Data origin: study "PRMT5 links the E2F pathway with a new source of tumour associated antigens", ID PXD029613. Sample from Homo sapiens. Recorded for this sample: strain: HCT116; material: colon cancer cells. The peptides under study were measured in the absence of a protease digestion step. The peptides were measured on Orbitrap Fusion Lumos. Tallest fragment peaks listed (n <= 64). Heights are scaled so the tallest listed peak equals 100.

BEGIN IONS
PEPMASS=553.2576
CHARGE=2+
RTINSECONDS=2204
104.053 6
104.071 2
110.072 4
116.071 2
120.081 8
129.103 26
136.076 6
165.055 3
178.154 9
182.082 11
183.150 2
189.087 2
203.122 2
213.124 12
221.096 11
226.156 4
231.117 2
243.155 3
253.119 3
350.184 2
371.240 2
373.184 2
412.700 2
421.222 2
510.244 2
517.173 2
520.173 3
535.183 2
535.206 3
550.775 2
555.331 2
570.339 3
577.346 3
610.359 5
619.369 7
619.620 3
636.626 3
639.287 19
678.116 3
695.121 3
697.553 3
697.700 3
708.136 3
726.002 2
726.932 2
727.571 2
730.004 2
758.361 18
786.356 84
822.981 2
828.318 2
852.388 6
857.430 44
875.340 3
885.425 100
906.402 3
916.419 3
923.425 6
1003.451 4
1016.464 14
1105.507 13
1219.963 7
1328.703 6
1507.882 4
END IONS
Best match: SERHEFVMA (prob. 99%)
Chemical formula: C47H72N14O15S
Calculated monoisotopic mass: 1104.5022 Da
Cleavages seen: 6 of 8
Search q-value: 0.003
Protein match: Cobalamin trafficking protein CblD (MMADHC, Q9H3L0)
Position in protein: 109-117
Residues the ladder does not order: S1-R3
Interpreted peaks: {"immonium M": 104.053, "immonium H": 110.072, "immonium F": 120.081, "a2": 189.087, "internal VM-CO": 203.122, "y2": 221.096, "internal VM": 231.117, "b3": 373.184, "b4": 510.244, "b5": 639.287, "a6": 758.361, "b6": 786.356, "a7": 857.430, "b7": 885.425, "b8": 1016.464, "parent": 1105.507}